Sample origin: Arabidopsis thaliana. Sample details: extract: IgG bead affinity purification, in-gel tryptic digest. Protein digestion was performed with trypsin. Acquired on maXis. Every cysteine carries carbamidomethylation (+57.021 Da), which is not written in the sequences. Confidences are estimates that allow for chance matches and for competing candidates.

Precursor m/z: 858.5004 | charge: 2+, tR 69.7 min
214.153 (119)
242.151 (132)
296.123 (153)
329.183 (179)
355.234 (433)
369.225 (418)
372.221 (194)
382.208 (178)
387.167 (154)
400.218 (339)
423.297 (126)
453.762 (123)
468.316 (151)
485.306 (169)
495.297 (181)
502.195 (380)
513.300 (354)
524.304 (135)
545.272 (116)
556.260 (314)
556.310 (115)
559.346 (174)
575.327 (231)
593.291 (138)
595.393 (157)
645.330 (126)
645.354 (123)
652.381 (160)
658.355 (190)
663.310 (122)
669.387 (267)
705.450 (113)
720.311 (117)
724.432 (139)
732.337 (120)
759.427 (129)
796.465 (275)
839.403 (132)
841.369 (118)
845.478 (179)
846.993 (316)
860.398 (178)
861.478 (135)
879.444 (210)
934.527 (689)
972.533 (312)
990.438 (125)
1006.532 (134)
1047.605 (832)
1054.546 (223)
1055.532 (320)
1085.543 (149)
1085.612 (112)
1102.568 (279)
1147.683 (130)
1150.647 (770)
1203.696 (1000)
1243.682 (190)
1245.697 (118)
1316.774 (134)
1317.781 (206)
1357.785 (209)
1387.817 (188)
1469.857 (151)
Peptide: GSALALGVLPYELLTAK
Confidence: high
Modified residues: none; Chemical formula: C80H134N18O23; Precursor mass error: -0.4 ppm; Neutral mass: 1714.986 Da; Order not shown by the fragments: G1-L4, G7-V8, P10-K17
Peak assignments: 242.151: internal-ALG, 329.183: b4, 355.234: internal-LALG, 372.221: a5, 382.208: b5-18, 400.218: b5, 485.306: a6, 495.297: b6-18, 513.300: b6, 524.304: y9^2, 669.387: b8, 934.527: y8, 1047.605: y9, 1203.696: y11, 1316.774: y12, 1317.781: y12 M+1, 1387.817: y13